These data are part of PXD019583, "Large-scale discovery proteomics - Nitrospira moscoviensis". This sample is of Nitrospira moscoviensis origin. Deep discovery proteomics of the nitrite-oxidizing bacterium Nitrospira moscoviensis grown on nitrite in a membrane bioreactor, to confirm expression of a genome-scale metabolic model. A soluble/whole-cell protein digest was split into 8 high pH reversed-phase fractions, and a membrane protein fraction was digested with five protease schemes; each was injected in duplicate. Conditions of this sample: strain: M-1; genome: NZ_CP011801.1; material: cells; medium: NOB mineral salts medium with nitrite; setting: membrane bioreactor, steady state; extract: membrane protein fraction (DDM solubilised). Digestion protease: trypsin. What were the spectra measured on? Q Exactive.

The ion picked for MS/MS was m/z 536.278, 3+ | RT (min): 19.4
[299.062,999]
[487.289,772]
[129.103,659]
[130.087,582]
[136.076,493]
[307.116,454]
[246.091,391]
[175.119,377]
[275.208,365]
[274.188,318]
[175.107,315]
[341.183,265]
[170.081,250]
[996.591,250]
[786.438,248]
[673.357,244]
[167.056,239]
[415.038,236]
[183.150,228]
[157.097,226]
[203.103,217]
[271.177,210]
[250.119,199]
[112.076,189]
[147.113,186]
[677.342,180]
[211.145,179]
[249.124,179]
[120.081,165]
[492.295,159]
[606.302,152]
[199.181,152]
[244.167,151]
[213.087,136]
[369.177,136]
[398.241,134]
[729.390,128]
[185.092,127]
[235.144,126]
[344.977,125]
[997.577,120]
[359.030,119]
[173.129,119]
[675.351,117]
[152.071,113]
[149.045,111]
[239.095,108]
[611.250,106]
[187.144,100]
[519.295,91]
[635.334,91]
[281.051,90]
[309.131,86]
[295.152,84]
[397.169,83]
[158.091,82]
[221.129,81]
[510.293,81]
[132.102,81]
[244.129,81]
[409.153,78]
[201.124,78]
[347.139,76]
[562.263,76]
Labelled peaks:
y4	487.289
y1-H2O	129.103
y1-NH3	130.087
Imm-Y	136.076
y2	275.208
a2	175.107
internal-PDK	341.183
y7	786.438
y6	673.357
b2	203.103
y1	147.113
b2-H2O	185.092
y4-H2O²⁺	235.144
b5	611.250
internal-PIIAD	510.293
internal-MNY	409.153
internal-TMN	347.139
Sequences that fit:
1. TTMNYPIIADPDKK (secure)
Mods: none
Share of listed intensity explained: 37%
Bond coverage: 7 of 13
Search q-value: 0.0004
Species: Nitrospira moscoviensis